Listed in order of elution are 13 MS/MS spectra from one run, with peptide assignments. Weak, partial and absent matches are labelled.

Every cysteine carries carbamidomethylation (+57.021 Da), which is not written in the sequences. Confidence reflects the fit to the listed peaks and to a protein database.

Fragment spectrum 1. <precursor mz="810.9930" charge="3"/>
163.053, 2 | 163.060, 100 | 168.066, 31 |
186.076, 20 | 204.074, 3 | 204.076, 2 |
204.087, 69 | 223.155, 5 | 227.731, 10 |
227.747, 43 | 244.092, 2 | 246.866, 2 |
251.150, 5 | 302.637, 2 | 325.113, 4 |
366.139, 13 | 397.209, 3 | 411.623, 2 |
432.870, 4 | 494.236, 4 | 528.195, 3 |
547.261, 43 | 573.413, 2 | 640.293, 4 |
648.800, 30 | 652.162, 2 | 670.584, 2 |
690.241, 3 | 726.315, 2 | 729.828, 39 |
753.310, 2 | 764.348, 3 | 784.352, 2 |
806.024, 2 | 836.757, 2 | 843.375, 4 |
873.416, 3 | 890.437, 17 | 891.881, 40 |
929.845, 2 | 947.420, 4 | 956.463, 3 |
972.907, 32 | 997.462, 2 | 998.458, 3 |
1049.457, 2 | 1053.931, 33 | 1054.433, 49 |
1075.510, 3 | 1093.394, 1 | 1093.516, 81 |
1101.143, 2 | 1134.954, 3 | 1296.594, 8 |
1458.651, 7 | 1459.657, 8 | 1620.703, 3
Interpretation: HIN(+1540.53)ESYK
Chance of being right: 0.90
Lower-ranked matches: none
Molecular formula: C97H155N13O58; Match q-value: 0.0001
Labelled peaks: 168.066 (HexNAc-2H2O); 186.076 (HexNAc-H2O); 204.087 (HexNAc); 223.155 (a2); 244.092 (internal NE); 251.150 (b2); 366.139 (HexHexNAc); 397.209 (y3); 432.870 (Y2+++); 494.236 (b4); 528.195 (Hex2HexNAc); 547.261 (Y1++); 640.293 (y5); 648.800 (Y2++); 726.315 (b6-H2O); 729.828 (Y3++); 890.437 (Y0); 891.881 (Y5++); 1093.516 (Y1); 1296.594 (Y2); 1458.651 (Y3); 1459.657 (Y3 isotope); 1620.703 (Y4)

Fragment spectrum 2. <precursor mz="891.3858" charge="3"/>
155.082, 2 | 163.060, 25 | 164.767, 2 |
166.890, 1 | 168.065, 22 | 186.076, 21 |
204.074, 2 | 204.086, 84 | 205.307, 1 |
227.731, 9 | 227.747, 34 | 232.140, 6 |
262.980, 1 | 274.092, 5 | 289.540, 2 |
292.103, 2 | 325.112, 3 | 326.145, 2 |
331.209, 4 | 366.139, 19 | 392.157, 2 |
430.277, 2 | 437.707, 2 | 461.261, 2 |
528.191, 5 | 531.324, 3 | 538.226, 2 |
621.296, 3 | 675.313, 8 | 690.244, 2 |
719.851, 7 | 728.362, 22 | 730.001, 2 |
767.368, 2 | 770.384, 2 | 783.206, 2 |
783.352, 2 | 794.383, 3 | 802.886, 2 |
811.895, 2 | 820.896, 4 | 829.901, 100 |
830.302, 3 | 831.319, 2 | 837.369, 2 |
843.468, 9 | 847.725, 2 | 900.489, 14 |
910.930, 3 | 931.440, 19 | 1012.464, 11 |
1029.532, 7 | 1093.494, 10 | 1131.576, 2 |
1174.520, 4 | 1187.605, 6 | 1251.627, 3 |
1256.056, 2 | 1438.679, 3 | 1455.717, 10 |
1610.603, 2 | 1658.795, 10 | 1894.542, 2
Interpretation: GPNGTEGPSQTVVGR plus an N-glycan near 1216 Da; its composition is open
Chance of being right: 0.90
Lower-ranked matches: none
Labelled peaks: 155.082 (b2); 168.065 (HexNAc-2H2O); 186.076 (HexNAc-H2O); 204.086 (HexNAc); 232.140 (y2); 326.145 (b4); 331.209 (y3); 366.139 (HexHexNAc); 430.277 (y4); 528.191 (Hex2HexNAc); 531.324 (y5); 538.226 (b6-H2O); 621.296 (Y2+++); 675.313 (Y3+++); 728.362 (Y0++); 783.352 (Y5+++); 829.901 (Y1++); 843.468 (y8); 900.489 (y9); 931.440 (Y2++); 1012.464 (Y3++); 1029.532 (y10); 1093.494 (Y4++); 1174.520 (Y5++); 1187.605 (y12); 1455.717 (Y0); 1658.795 (Y1)

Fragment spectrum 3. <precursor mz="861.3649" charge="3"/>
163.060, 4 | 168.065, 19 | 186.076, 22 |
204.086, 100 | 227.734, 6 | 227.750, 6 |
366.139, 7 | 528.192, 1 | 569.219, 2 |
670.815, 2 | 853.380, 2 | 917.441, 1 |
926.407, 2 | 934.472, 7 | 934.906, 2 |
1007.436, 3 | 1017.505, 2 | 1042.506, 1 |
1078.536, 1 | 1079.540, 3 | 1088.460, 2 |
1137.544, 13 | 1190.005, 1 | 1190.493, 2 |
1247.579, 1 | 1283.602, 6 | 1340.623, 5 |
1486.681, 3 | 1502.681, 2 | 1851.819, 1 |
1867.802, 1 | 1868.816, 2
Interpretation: unassigned

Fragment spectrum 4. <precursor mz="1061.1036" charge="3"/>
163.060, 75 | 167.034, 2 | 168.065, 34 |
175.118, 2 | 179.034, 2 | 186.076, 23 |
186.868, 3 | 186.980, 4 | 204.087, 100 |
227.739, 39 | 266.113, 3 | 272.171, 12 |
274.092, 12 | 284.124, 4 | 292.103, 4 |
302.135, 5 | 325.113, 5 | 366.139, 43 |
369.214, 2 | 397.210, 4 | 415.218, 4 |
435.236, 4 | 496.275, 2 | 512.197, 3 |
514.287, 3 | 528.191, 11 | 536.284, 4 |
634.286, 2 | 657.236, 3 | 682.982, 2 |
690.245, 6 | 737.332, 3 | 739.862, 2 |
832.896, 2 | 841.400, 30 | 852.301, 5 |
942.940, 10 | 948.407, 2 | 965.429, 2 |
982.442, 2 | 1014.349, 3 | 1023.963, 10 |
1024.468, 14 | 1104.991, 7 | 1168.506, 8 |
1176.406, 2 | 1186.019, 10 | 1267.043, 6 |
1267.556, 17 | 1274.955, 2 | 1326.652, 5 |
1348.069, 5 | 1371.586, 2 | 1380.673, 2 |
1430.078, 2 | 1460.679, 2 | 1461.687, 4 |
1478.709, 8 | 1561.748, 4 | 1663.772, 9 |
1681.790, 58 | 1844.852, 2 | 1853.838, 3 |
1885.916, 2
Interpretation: EATIVGENETYPR, glycosylated (about 1703 Da of glycan, composition uncertain)
Chance of being right: 0.90
Lower-ranked matches: none
Labelled peaks: 168.065 (HexNAc-2H2O); 175.118 (y1); 186.076 (HexNAc-H2O); 204.087 (HexNAc); 272.171 (y2); 284.124 (b3-H2O); 302.135 (b3); 366.139 (HexHexNAc); 397.210 (b4-H2O); 415.218 (b4); 435.236 (y3); 496.275 (b5-H2O); 514.287 (b5); 528.191 (Hex2HexNAc); 536.284 (y4); 682.982 (Y3+++); 739.862 (Y0++); 841.400 (Y1++); 942.940 (Y2++); 948.407 (y8-NH3); 965.429 (y8); 1023.963 (Y3++); 1024.468 (Y3++ isotope); 1104.991 (Y4++); 1186.019 (Y5++); 1478.709 (Y0); 1681.790 (Y1)

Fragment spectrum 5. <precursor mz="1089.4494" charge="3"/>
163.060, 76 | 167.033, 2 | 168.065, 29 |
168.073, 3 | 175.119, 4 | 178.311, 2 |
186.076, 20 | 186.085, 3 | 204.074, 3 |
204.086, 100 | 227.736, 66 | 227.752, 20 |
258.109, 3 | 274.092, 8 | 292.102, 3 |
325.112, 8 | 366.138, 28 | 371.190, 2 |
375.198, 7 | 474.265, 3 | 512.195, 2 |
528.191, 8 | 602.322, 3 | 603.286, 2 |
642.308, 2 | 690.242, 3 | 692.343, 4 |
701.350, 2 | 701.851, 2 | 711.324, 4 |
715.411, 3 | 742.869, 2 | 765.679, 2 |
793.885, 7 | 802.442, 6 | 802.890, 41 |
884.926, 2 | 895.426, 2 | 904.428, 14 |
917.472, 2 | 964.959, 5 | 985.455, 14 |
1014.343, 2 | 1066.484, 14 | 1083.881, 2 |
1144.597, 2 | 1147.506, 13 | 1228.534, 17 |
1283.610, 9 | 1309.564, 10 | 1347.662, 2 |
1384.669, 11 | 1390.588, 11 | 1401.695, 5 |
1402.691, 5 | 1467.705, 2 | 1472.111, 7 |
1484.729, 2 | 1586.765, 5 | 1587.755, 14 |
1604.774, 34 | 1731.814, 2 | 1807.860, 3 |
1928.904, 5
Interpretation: QELNDSLQVAER plus an N-glycan near 1865 Da; its composition is open
Chance of being right: 0.90
Lower-ranked matches: none
Labelled peaks: 168.065 (HexNAc-2H2O); 175.119 (y1); 186.076 (HexNAc-H2O); 204.086 (HexNAc); 258.109 (b2); 366.138 (HexHexNAc); 371.190 (b3); 375.198 (y3); 474.265 (y4); 528.191 (Hex2HexNAc); 602.322 (y5); 603.286 (Y2+++); 701.350 (Y0++); 701.851 (Y0++ isotope); 711.324 (Y4+++); 715.411 (y6); 802.442 (y7); 802.890 (Y1++); 904.428 (Y2++); 917.472 (y8); 985.455 (Y3++); 1066.484 (Y4++); 1144.597 (y10); 1147.506 (Y5++); 1401.695 (Y0); 1402.691 (Y0 isotope); 1604.774 (Y1); 1807.860 (Y2)

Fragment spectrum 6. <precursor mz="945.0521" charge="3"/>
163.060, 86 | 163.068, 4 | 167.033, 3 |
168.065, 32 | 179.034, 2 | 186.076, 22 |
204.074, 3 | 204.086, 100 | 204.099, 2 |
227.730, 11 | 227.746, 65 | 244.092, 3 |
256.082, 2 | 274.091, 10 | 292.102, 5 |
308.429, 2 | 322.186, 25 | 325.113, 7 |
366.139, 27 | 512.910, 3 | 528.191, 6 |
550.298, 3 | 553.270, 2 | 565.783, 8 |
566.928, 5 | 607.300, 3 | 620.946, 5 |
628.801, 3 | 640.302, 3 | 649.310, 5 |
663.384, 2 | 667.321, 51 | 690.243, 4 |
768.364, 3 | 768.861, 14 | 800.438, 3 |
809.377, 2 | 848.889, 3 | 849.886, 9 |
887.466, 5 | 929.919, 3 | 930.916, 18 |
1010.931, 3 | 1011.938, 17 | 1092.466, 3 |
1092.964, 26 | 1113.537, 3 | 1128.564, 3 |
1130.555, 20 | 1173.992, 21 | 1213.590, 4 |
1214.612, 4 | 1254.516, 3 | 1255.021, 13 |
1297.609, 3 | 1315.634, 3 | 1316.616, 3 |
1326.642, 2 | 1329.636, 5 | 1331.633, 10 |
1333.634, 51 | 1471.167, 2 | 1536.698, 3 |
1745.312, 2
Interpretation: NESHLIDFR carrying about 1703 Da of N-glycan of unsettled composition
Chance of being right: 0.90
Lower-ranked matches: none
Labelled peaks: 168.065 (HexNAc-2H2O); 186.076 (HexNAc-H2O); 204.086 (HexNAc); 244.092 (b2); 322.186 (y2); 366.139 (HexHexNAc); 512.910 (Y2+++); 528.191 (Hex2HexNAc); 550.298 (y4); 565.783 (Y0++); 566.928 (Y3+++); 620.946 (Y4+++); 663.384 (y5); 667.321 (Y1++); 768.861 (Y2++); 800.438 (y6); 809.377 (b7); 849.886 (Y3++); 887.466 (y7); 930.916 (Y4++); 1011.938 (Y5++); 1130.555 (Y0); 1333.634 (Y1)

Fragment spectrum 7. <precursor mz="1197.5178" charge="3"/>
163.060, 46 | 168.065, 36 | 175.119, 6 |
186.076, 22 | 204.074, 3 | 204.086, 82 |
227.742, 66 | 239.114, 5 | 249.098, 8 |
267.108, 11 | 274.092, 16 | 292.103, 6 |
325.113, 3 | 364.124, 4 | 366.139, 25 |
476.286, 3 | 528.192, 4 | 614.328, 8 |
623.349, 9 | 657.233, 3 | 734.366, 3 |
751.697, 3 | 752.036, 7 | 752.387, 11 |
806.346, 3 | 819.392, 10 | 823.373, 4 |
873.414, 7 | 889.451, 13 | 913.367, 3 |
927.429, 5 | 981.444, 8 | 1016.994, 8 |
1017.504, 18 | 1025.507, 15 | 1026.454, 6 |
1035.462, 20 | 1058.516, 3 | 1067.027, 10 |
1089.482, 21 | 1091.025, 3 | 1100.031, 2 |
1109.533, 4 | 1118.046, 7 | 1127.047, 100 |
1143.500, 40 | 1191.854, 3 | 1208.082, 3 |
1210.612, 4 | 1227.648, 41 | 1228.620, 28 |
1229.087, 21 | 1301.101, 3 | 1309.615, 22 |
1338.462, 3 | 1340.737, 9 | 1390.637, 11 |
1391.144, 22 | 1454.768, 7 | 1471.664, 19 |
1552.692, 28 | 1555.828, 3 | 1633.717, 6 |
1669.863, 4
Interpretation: HENNTNLPIQHEFSLTR, glycosylated (about 1541 Da of glycan, composition uncertain)
Chance of being right: 0.90
Lower-ranked matches: none
Labelled peaks: 168.065 (HexNAc-2H2O); 175.119 (y1); 186.076 (HexNAc-H2O); 204.086 (HexNAc); 239.114 (a2); 249.098 (b2-H2O); 267.108 (b2); 364.124 (b3-NH3); 366.139 (HexHexNAc); 476.286 (y4); 528.192 (Hex2HexNAc); 614.328 (y10++); 623.349 (y5); 751.697 (Y1+++); 752.036 (Y1+++ isotope); 752.387 (y6); 806.346 (b7-NH3); 819.392 (Y2+++); 823.373 (b7); 873.414 (Y3+++); 889.451 (y7); 927.429 (Y4+++); 981.444 (Y5+++); 1017.504 (y8); 1025.507 (Y0++); 1127.047 (Y1++); 1210.612 (y10-NH3); 1227.648 (y10); 1309.615 (Y3++); 1340.737 (y11); 1390.637 (Y4++); 1391.144 (Y4++ isotope); 1454.768 (y12); 1471.664 (Y5++); 1555.828 (y13); 1669.863 (y14)

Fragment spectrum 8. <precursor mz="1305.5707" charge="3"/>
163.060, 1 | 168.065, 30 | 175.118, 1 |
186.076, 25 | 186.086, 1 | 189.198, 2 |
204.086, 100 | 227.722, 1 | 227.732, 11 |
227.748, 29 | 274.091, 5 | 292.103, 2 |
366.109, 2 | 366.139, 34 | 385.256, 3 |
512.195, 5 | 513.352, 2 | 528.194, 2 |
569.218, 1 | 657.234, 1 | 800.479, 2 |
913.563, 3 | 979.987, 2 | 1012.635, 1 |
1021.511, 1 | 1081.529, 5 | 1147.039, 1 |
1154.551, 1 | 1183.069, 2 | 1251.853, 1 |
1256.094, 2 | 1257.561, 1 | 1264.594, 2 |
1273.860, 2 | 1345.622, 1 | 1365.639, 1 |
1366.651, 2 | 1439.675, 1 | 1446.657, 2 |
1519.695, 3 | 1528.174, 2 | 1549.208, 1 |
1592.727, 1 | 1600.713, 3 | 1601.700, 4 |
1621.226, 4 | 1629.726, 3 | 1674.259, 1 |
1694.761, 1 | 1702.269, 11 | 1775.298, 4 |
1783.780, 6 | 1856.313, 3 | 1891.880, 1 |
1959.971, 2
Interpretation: GEGNETNNMVITWKPLR carrying about 1956 Da of N-glycan of unsettled composition
Chance of being right: 0.90
Lower-ranked matches: none
Labelled peaks: 168.065 (HexNAc-2H2O); 175.118 (y1); 186.076 (HexNAc-H2O); 204.086 (HexNAc); 366.139 (HexHexNAc); 385.256 (y3); 512.195 (HexHexNAcFuc); 513.352 (y4); 528.194 (Hex2HexNAc); 800.479 (y6); 913.563 (y7); 979.987 (Y0++); 1012.635 (y8); 1081.529 (Y1++); 1154.551 (Y1+Fuc++); 1183.069 (Y2++); 1256.094 (Y2+Fuc++)

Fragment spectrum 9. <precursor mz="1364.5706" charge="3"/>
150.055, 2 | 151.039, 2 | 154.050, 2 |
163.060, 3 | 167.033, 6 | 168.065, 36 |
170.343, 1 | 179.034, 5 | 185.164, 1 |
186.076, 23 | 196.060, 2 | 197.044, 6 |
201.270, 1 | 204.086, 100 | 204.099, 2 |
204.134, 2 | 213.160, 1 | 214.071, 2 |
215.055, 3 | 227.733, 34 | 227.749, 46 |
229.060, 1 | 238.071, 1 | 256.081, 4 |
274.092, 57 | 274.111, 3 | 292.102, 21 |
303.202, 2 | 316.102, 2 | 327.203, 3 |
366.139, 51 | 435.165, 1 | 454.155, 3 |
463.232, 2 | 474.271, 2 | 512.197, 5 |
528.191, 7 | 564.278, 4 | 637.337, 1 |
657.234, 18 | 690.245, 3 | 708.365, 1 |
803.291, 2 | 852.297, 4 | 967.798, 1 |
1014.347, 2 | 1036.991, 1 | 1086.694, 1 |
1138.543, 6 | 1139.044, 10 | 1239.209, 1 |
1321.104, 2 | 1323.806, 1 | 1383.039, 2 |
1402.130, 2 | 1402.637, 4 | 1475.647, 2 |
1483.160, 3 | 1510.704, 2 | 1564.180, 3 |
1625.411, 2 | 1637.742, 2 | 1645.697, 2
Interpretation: VINFYAGANQSMNVTCVGK, carrying an N-glycan of composition HexNAc3Hex6Fuc1NeuAc1 (+2018.708 Da) at an undetermined site
Chance of being right: 0.90
Lower-ranked matches: none
Labelled peaks: 168.065 (HexNAc-2H2O); 185.164 (a2); 186.076 (HexNAc-H2O); 204.086 (HexNAc); 204.134 (y2); 213.160 (b2); 274.092 (NeuAc-H2O); 292.102 (NeuAc); 303.202 (y3); 327.203 (b3); 366.139 (HexHexNAc); 463.232 (y4); 474.271 (b4); 512.197 (HexHexNAcFuc); 528.191 (Hex2HexNAc); 564.278 (y5); 637.337 (b5); 657.234 (HexHexNAcNeuAc); 708.365 (b6); 1036.991 (Y0++); 1138.543 (Y1++); 1139.044 (Y1++ isotope); 1321.104 (Y3++); 1402.130 (Y4++); 1402.637 (Y4++ isotope); 1483.160 (Y5++)

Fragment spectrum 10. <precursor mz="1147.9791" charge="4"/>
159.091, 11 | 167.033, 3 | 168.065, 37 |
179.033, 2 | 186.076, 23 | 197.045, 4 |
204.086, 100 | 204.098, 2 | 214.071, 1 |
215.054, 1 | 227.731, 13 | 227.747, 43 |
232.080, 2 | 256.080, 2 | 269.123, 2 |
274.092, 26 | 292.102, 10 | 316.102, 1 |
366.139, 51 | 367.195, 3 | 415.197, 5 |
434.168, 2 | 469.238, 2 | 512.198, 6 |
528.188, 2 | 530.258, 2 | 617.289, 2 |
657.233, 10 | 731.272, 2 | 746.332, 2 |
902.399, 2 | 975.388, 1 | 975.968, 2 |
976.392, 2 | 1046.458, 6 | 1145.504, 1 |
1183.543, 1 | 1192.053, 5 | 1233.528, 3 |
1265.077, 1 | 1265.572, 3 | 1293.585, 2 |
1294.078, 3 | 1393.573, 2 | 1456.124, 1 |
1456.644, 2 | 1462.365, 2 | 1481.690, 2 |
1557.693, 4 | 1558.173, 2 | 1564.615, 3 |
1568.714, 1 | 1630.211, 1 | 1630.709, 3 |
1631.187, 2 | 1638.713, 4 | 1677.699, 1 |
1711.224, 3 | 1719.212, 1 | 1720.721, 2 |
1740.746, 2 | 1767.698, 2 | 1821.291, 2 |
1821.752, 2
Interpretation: no peptide assigned

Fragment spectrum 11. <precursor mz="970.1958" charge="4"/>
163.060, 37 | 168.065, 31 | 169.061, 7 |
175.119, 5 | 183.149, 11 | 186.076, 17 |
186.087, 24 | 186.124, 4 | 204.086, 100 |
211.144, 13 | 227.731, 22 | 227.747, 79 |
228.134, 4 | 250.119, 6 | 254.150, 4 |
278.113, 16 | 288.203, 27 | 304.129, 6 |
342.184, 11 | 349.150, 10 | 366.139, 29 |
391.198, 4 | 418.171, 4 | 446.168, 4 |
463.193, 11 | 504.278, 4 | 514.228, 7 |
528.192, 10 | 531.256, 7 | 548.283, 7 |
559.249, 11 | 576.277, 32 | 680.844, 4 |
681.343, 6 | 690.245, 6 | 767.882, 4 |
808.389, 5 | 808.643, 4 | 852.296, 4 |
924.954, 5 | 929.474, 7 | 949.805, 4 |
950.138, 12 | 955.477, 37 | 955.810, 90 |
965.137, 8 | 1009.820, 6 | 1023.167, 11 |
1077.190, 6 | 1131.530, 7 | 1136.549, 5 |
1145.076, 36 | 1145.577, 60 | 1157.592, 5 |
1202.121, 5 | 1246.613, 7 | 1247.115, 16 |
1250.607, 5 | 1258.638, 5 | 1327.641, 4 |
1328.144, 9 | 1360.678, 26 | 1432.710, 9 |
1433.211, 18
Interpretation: no reliable match

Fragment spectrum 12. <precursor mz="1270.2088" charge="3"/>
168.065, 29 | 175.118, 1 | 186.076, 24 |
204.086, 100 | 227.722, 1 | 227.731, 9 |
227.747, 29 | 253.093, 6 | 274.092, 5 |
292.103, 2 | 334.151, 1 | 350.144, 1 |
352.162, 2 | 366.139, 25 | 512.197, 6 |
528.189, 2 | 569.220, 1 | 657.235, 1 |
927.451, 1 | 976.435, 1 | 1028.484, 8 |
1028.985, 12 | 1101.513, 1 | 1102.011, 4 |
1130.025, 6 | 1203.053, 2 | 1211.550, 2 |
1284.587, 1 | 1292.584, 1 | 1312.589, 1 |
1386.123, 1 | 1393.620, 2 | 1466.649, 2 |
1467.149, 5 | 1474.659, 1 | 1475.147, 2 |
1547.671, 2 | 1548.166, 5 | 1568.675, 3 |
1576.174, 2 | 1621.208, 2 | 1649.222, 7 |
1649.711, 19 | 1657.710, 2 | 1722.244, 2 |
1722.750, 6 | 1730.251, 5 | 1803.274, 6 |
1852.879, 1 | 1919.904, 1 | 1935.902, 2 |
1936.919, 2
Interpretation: HDVFCGFLLCTNLTR plus an N-glycan near 1956 Da; its composition is open
Chance of being right: 0.90
Lower-ranked matches: none
Labelled peaks: 168.065 (HexNAc-2H2O); 175.118 (y1); 186.076 (HexNAc-H2O); 204.086 (HexNAc); 253.093 (b2); 334.151 (b3-H2O); 352.162 (b3); 366.139 (HexHexNAc); 512.197 (HexHexNAcFuc); 528.189 (Hex2HexNAc); 976.435 (b8); 1028.484 (Y1++); 1028.985 (Y1++ isotope); 1101.513 (Y1+Fuc++); 1130.025 (Y2++); 1203.053 (Y2+Fuc++); 1852.879 (Y0)

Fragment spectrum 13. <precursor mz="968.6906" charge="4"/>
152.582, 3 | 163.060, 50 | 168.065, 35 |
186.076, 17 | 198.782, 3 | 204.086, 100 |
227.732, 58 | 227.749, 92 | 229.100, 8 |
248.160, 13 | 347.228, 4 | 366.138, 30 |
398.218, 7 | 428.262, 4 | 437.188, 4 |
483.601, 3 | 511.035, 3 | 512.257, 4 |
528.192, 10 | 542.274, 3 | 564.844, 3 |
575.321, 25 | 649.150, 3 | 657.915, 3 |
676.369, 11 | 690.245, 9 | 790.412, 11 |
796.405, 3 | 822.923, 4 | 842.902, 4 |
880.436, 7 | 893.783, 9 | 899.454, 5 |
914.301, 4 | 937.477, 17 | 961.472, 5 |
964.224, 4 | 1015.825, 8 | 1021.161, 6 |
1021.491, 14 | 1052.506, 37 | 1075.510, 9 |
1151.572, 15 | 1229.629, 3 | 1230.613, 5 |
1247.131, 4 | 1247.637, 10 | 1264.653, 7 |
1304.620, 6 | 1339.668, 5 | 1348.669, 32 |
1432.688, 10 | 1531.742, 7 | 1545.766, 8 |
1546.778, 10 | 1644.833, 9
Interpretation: FIHGGAN(+1378.48)VTGFQLVDFNTPMVTK
Chance of being right: 0.90
Lower-ranked matches: none
Molecular formula: C166H259N31O72S; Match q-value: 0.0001
Labelled peaks: 168.065 (HexNAc-2H2O); 186.076 (HexNAc-H2O); 204.086 (HexNAc); 229.100 (internal PM); 248.160 (y2); 347.228 (y3); 366.138 (HexHexNAc); 398.218 (b3); 512.257 (b5); 528.192 (Hex2HexNAc); 542.274 (b11-H2O++); 575.321 (y5); 676.369 (y6); 790.412 (y7); 796.405 (b8); 880.436 (b9-NH3); 899.454 (Y1+++); 937.477 (y8); 1021.161 (Y3+++); 1021.491 (Y3+++ isotope); 1052.506 (y9); 1151.572 (y10); 1247.131 (Y0++); 1247.637 (y11-NH3); 1264.653 (y11); 1348.669 (Y1++)

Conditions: Proteolysis: trypsin. The data were collected using HCD fragmentation.